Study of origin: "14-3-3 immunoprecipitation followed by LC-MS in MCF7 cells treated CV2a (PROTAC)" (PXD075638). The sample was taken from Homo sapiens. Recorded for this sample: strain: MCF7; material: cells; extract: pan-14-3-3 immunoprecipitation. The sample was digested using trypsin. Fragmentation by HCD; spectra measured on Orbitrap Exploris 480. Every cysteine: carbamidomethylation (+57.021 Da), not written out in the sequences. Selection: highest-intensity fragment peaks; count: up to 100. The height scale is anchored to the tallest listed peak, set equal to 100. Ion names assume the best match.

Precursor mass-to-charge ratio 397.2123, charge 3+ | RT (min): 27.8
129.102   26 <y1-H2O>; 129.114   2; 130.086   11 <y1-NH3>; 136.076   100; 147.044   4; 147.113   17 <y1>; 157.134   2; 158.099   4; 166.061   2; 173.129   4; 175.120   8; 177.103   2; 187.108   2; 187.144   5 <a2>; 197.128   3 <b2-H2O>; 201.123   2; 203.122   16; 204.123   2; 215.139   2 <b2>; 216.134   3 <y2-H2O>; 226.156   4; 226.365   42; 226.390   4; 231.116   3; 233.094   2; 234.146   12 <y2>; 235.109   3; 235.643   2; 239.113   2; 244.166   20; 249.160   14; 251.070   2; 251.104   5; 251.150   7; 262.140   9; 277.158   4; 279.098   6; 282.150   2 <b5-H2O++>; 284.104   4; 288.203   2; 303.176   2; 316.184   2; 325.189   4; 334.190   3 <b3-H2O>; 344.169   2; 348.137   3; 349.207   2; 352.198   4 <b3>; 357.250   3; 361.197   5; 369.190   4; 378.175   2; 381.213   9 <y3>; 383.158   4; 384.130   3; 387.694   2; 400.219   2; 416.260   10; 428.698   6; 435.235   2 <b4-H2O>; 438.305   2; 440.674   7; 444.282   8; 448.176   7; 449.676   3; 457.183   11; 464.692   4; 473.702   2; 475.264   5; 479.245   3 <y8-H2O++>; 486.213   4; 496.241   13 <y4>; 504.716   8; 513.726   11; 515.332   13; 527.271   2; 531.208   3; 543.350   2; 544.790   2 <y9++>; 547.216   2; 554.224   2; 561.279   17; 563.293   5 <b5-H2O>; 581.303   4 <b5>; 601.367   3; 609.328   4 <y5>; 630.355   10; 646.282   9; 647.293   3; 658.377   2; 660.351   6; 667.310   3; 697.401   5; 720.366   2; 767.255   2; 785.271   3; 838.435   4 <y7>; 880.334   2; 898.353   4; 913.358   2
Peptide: TLHTQLDFSK [0.99]
Chemical formula: C53H84N14O17 | Mass error: +1.0 ppm | Explained intensity: 21% | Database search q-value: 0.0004 | Measured neutral mass: 1188.615 Da | Stretches of unproven order: T4-Q5